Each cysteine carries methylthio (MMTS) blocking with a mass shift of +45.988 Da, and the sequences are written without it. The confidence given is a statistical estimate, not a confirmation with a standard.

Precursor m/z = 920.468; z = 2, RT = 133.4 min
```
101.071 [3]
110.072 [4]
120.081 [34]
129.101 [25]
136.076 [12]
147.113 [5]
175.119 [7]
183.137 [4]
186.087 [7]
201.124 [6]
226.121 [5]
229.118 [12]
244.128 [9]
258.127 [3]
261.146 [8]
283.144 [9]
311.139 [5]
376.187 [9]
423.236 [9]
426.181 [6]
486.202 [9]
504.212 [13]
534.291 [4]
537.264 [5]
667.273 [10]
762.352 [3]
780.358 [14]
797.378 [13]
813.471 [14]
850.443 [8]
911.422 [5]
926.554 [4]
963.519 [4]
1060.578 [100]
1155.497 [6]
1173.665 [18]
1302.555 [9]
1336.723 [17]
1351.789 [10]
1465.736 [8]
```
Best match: MDKEYLPIAGLADFTR
Assignment confidence: 90%
Modified residues: none; Monoisotopic mass: 1838.9237 Da; Explained intensity: 60%; Protein: Aspartate aminotransferase, mitochondrial (GOT2, P00508); Protein's organism: Gallus gallus; Order not fixed by the main ion series: M1-E4, A9-D13, F14-T15
Fragment assignments:
```
101.071 [3] <unknown>
110.072 [4] <unknown>
120.081 [34] <imm(F)>
129.101 [25] <unknown>
136.076 [12] <imm(Y)>
147.113 [5] <unknown>
175.119 [7] <y1>
183.137 [4] <unknown>
186.087 [7] <unknown>
201.124 [6] <unknown>
226.121 [5] <unknown>
229.118 [12] <unknown>
244.128 [9] <int(DK)>
258.127 [3] <unknown>
261.146 [8] <unknown>
283.144 [9] <unknown>
311.139 [5] <unknown>
376.187 [9] <unknown>
423.236 [9] <y3>
426.181 [6] <unknown>
486.202 [9] <b4-H2O>
504.212 [13] <b4>
534.291 [4] <int(KEYL)>
537.264 [5] <unknown>
667.273 [10] <b5>
762.352 [3] <b6-H2O>
780.358 [14] <b6>
797.378 [13] <unknown>
813.471 [14] <unknown>
850.443 [8] <y8>
911.422 [5] <unknown>
926.554 [4] <unknown>
963.519 [4] <y9>
1060.578 [100] <y10>
1155.497 [6] <unknown>
1173.665 [18] <y11>
1302.555 [9] <unknown>
1336.723 [17] <y12>
1351.789 [10] <unknown>
1465.736 [8] <unknown>
```
Probable second peptide in the scan: IDFYFDENPYFENK [z=2] - y1 147.113 | b2 229.118 | b3 376.187 | y4 537.264 | y6 797.378 | y7 911.422 | y9 1155.497 | y10 1302.555

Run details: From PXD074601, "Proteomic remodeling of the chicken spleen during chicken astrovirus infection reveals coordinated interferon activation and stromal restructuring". Biological source: Gallus gallus. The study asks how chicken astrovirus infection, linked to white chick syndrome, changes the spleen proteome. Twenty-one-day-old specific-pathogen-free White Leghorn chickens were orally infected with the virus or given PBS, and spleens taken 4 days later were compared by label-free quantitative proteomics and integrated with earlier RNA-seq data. Recorded for this sample: strain: specific-pathogen-free White Leghorn; material: spleen; time: 4 days post-infection. Digestion protease: trypsin. These spectra were measured on Q Exactive.